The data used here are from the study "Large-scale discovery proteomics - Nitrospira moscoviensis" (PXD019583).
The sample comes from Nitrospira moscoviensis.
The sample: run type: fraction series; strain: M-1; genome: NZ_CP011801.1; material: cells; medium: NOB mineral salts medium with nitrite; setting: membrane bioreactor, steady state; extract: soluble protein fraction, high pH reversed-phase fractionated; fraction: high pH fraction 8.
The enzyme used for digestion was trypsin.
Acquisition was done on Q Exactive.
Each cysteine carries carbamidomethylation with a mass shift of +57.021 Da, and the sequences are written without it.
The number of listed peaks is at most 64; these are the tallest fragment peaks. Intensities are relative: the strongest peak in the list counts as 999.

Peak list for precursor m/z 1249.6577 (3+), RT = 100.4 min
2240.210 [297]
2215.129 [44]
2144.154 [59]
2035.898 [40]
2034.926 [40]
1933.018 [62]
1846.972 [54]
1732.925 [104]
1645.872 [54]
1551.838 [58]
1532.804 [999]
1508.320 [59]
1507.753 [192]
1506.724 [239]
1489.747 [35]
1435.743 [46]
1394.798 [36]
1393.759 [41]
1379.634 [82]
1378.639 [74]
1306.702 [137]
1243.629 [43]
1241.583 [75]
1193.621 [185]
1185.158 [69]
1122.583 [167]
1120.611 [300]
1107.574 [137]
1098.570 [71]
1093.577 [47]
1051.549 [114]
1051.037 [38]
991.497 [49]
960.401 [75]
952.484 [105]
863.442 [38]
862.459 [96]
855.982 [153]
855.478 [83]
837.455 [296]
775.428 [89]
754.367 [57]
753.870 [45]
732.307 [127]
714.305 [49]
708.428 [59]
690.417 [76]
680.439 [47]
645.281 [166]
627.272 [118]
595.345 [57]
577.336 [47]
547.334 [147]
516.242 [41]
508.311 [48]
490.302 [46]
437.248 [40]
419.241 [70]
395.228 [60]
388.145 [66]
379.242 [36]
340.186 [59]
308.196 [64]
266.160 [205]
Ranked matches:
- GTNDKESPMPAIHKPPISLSLPELAAVDTWLYVR as its M+1 isotope (probable)
Modified residues: none
Theoretical neutral mass: 3744.9549 Da
Share of listed intensity explained: 77%
Observed mass: 3745.951 Da (M+1 peak)
Order not fixed by the main ion series: G1-D4, P8-M9, P10-I12, P15-I17, S18-L19, T29-L31, Y32-R34
Fragment matches:
437.248 y3 +YVR
837.455 y6 +TWL
419.241 y6++
952.484 y7 +D
1051.549 y8 +V
1122.583 y9 +A
1193.621 y10 +A
1306.702 y11 +L
1435.743 y12 +E
1532.804 y13 +P
1645.872 y14 +L
1732.925 y15 +S
1933.018 y17 +SL
2240.210 y20 +PPI
1120.611 y20++
1393.759 y25++
388.145 b4
516.242 b5 +K
645.281 b6 +E
732.307 b7 +S
960.401 b9 +PM
1241.583 b12 +PAI
1378.639 b13 +H
1506.724 b14 +K
753.870 b14++
1051.037 b20++
1107.574 b21++ +L
627.272 b6-H2O
714.305 b7-H2O
1098.570 b21-H2O++
1243.629 precursor-NH3+++
266.160 HK internal
308.196 PPI internal
340.186 LPE internal
379.242 IHK internal
395.228 PPIS internal
508.311 PPISL internal
547.334 PAIHK internal
754.367 b14++ 13C
1379.634 b13 13C